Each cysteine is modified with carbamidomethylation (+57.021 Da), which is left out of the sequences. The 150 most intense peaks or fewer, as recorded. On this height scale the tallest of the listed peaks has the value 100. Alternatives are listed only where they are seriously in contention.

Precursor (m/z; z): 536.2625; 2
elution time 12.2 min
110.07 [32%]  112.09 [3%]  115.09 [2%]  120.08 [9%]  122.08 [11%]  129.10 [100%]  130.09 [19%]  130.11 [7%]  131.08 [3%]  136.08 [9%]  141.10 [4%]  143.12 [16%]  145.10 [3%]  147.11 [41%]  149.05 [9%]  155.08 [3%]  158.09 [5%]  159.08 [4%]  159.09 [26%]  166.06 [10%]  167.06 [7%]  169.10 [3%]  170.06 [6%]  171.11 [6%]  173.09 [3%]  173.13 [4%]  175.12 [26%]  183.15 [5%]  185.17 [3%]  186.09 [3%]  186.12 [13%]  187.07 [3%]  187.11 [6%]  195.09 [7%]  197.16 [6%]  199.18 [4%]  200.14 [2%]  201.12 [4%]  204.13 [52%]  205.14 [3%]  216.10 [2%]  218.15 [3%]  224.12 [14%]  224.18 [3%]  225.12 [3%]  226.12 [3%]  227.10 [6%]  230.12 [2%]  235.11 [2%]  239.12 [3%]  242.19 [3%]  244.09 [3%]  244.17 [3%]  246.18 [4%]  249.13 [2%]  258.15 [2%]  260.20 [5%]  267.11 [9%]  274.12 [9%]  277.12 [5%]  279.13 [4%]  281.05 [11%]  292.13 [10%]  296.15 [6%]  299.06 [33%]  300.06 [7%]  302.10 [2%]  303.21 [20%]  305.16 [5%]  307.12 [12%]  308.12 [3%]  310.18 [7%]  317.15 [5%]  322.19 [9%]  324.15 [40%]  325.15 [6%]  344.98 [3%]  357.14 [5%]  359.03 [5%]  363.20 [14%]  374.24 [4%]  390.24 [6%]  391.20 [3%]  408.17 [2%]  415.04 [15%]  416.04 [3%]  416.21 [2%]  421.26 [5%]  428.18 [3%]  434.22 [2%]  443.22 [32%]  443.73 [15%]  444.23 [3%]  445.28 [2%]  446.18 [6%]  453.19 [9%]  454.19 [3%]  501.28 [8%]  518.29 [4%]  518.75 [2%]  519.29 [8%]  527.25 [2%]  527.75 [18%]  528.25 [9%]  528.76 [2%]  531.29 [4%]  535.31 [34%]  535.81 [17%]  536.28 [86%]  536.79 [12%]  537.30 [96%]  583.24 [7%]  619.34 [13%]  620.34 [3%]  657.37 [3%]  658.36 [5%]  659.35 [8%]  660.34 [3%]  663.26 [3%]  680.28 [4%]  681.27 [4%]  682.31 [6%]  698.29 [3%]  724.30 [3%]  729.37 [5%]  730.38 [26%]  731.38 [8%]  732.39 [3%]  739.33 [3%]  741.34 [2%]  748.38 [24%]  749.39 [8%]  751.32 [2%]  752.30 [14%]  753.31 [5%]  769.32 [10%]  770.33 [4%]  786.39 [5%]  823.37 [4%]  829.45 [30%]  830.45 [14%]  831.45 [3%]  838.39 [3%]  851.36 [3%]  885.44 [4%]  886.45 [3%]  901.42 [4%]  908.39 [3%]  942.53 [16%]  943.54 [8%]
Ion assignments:
m/z 110.07: imm H
m/z 129.10: y1-H2O
m/z 130.09: y1-NH3
m/z 130.11: y1-H2O+i
m/z 147.11: y1
m/z 159.09: imm W
m/z 186.12: y2-H2O
m/z 187.11: y2-NH3
m/z 204.13: y2
m/z 205.14: y2+i
m/z 258.15: y6-NH3^2
m/z 296.15: a2
m/z 310.18: y7^2
m/z 317.15: int(SSAA)
m/z 324.15: b2
m/z 325.15: b2+i
m/z 374.24: y4
m/z 434.22: y9-H2O^2
m/z 443.22: y9^2
m/z 443.73: y9^2+i
m/z 444.23: y9^2+2i
m/z 445.28: y5
m/z 453.19: b3
m/z 454.19: b3+i
m/z 527.75: p-NH3^2
m/z 528.25: p-NH3^2+i
m/z 619.34: y7
m/z 620.34: y7+i
m/z 680.28: b6-H2O
m/z 698.29: b6
m/z 741.34: a7
m/z 748.38: y8
m/z 749.39: y8+i
m/z 751.32: b7-H2O
m/z 769.32: b7
m/z 885.44: y9
m/z 886.45: y9+i
Peptide matches:
1. WHESSAAVGK	confident
Mods: none; Chemical formula: C47H70N14O15; Theoretical neutral mass: 1070.5145 Da; Mass error: -3.8 ppm; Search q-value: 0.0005; Residues the ladder does not order: none

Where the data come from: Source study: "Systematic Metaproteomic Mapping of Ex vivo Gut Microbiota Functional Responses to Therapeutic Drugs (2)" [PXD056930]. Experimental condition: organism: human gut metagenome; material: feces (ex vivo cultured gut microbiota). Protease for the digest: trypsin. Mass spectrometer Orbitrap Exploris 480, fragmentation HCD.